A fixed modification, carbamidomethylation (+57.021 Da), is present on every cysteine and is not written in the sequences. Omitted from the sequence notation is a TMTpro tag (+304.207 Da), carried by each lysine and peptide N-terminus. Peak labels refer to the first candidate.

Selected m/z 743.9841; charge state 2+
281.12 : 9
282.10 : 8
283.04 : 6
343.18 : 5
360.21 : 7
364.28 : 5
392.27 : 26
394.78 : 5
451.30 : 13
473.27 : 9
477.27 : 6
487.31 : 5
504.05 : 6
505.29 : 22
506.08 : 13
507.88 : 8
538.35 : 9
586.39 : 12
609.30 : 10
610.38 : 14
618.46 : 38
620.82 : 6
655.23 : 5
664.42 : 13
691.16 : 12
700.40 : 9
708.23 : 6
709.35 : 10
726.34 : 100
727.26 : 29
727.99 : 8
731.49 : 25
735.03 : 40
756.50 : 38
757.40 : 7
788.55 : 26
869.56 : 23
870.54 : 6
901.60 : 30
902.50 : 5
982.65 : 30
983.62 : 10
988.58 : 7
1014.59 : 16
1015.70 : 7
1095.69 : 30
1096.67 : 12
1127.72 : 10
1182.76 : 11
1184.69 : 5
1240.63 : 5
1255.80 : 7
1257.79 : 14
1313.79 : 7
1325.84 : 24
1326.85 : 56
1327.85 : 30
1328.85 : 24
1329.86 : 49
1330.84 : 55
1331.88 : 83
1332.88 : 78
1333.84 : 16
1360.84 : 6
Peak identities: 343.18 [y4-NH3] | 360.21 [y4] | 364.28 [a1] | 392.27 [b1] | 473.27 [y5] | 477.27 [a2] | 487.31 [b2-H2O] | 505.29 [b2] | 586.39 [y6] | 618.46 [b3] | 731.49 [b4] | 735.03 [precursor-H2O++] | 756.50 [y8] | 757.40 [y8 iso1] | 788.55 [b5] | 869.56 [y9] | 870.54 [y9 iso1] | 901.60 [b6] | 902.50 [b6 iso1] | 982.65 [y10] | 983.62 [y10 iso1] | 1014.59 [b7] | 1015.70 [b7 iso1] | 1095.69 [y11] | 1096.67 [y11 iso1] | 1127.72 [b8] | 1184.69 [b9] | 1255.80 [b10]
Candidate sequences:
#1 SILLGLLLGAGR	confident, 99%
Modified residues: only the fixed ones
Monoisotopic mass: 1485.9567 Da
Bond coverage: 10 of 11
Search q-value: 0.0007
Protein match: Protoporphyrinogen oxidase (PPOX, P50336)

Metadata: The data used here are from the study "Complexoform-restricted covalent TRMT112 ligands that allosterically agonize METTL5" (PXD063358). The sample was obtained from Homo sapiens. Chemical proteomic (activity-based protein profiling) study of bicyclopyrrolidine acrylamide stereoprobes to find proteins they engage stereoselectively in human cancer cells, leading to a TRMT112 ligand that acts only in the METTL5 complex. These runs are fractions of one TMT multiplex from protein-directed ABPP in Ramos cells pretreated with non-alkyne competitors or DMSO and then with stereomatched alkyne probes. Sample details: strain: Ramos; material: cells; extract: streptavidin enrichment of probe-labelled proteins (protein-directed ABPP); method: TMT multiplex, MS3, Orbitrap; multiplexed conditions: DMSO or competitors FWG-1A, FWG-1B, FWG-2A, FWG-2B (50 µM, 3 h) followed by alkyne probes FWG-3A, FWG-3B, FWG-4A, FWG-4B (10 µM, 1 h); fraction: 05. Proteins were cut into peptides with trypsin. Peptides were fragmented with CID. Low-resolution MS/MS; allow 0.5 m/z on fragment masses.